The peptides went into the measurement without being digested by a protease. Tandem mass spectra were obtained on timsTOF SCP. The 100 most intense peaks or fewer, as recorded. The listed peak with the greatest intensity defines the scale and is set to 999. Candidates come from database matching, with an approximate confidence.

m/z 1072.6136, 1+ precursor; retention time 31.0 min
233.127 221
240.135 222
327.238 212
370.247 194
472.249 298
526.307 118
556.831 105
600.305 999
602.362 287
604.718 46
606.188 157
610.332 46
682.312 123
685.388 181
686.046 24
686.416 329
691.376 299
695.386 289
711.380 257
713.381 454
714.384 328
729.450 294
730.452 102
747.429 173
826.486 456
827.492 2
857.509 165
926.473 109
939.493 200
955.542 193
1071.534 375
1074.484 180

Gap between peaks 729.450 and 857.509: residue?
It works out to 128.059, which fits glutamine (Q) (residue mass 128.059).

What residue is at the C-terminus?
V (valine).

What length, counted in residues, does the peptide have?
The peptide is 9 residues long.

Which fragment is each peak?
- 729.450: y6
- 857.509: y7 +Q
- 472.249: b4
- 600.305: b5 +Q
- 713.381: b6 +L
- 826.486: b7 +L
- 955.542: b8 +E
- 695.386: b6-H2O
- 370.247: internal KQL
- 714.384: b6 isotope
- 730.452: y6 isotope
- 827.492: b7 isotope

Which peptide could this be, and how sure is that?
#1 SQQKQLLEV [0.99]